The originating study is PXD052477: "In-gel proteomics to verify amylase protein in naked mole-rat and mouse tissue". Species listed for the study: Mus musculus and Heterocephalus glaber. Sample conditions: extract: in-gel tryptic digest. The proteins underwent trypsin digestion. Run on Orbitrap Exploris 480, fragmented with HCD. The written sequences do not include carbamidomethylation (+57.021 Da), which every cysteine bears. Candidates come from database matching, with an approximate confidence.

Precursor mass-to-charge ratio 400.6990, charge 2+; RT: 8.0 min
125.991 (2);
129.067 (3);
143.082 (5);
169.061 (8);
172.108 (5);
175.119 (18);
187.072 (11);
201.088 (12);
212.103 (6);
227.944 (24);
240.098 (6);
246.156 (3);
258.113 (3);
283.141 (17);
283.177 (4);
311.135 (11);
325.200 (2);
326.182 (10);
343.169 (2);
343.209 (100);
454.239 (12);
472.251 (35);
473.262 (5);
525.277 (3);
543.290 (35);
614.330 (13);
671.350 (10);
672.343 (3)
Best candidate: EGAAEPAR
P(correct): 99%
Modified residues: none | Elemental formula: C32H53N11O13 | Monoisotopic mass: 799.3824 Da | Precursor mass error: +1.3 ppm | Explained intensity: 81% | Cleavages seen: 7 of 7 | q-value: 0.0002 | Order not shown by the fragments: none
Peak annotations:
- y1, 175.12
- y2, 246.16
- y3, 343.21
- y4, 472.25
- y5, 543.29
- y6, 614.33
- y7, 671.35
- b2, 187.07
- y3-18, 325.20
- y3-17, 326.18
- y4-18, 454.24
- y5-18, 525.28
- b2-18, 169.06
- b3-18, 240.10
- b4-18, 311.14
- internal GA, 129.07
- internal AA, 143.08
- internal AE, 201.09